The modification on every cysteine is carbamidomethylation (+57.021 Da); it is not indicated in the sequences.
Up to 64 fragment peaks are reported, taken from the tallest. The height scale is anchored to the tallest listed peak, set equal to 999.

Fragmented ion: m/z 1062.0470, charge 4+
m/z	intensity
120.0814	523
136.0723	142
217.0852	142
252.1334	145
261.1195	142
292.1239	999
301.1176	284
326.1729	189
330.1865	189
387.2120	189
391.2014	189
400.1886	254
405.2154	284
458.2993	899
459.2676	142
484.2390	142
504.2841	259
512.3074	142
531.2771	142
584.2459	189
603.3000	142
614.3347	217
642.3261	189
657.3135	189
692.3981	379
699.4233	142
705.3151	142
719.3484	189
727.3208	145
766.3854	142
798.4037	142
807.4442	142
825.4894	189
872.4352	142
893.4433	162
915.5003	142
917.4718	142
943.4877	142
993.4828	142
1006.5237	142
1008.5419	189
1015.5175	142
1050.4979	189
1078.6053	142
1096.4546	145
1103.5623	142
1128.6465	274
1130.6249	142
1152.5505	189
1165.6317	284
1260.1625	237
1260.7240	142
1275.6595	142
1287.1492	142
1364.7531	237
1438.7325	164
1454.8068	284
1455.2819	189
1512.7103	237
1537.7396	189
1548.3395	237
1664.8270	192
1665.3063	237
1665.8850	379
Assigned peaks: {"y4": 458.30, "y6": 692.40, "y11": 1165.63, "y13": 1438.73, "y15": 1665.89, "y20++": 1128.65, "y26+++": 1008.54, "y29++": 1664.83, "b3": 292.12, "b4": 405.22, "b5": 504.28, "b9": 917.47, "y10-NH3++": 531.28, "y18-H2O++": 1006.52, "int. GDQ": 301.12, "int. YNL": 391.20, "immonium F": 120.08}
Sequences that fit:
1) SGFLVGDQISFADYNLFDLLLNHKVLCSASLDSFPTLK - probable, 90%
PTMs: only the fixed ones
Elemental formula: C195H298N46O58S
Theoretical neutral mass: 4244.1504 Da
Bonds covered: 11 of 37
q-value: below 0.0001
Observed mass: 4244.159 Da
Order not shown by the fragments: S1-F3, G6-I9, S10-A12, D13-D18, L19-H23, K24-V25, L26-C27, S28-D32, S33-F34, P35-K38

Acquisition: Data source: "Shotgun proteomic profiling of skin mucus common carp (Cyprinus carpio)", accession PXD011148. The sample material stems from Cyprinus carpio. Sample details: material: skin mucus; treatment: non-exposed control; group: non-exposed control. The digesting enzyme was trypsin. Run on TripleTOF 5600.